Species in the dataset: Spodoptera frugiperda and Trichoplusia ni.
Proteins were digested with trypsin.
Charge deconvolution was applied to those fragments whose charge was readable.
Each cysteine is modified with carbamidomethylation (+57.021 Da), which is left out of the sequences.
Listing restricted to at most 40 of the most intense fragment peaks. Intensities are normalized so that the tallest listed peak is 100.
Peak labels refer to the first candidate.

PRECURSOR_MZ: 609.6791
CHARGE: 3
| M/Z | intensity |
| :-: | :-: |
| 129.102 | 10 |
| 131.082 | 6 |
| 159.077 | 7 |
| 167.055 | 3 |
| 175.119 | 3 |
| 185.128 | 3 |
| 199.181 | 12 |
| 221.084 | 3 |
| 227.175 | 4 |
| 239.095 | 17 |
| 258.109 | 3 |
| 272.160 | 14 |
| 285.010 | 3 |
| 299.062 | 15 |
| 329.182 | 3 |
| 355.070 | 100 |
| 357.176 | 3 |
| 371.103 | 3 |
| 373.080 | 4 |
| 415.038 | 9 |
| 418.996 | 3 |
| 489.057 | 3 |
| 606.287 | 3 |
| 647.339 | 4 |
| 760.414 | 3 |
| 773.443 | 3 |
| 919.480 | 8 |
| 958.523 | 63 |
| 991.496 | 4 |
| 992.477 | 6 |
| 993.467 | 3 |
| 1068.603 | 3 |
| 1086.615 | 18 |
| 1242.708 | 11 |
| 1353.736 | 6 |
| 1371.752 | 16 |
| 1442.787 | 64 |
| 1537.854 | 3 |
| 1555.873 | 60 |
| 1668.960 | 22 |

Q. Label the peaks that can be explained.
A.
y1 175.12
y5 647.34
y6 760.41
y8 958.52
y9 1086.62
y11 1242.71
y12 1371.75
y13 1442.79
y14 1555.87
y15 1668.96
b2 159.08
b3 272.16
y9-H2O 1068.60
y12-H2O 1353.74
y14-H2O 1537.85
a2 131.08
int. AI 185.13
int. IL-CO 199.18
int. IL 227.18
int. AEG 258.11
int. AEGV 357.18

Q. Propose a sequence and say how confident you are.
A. SAILAEGVKPTLTELER, firm, 99%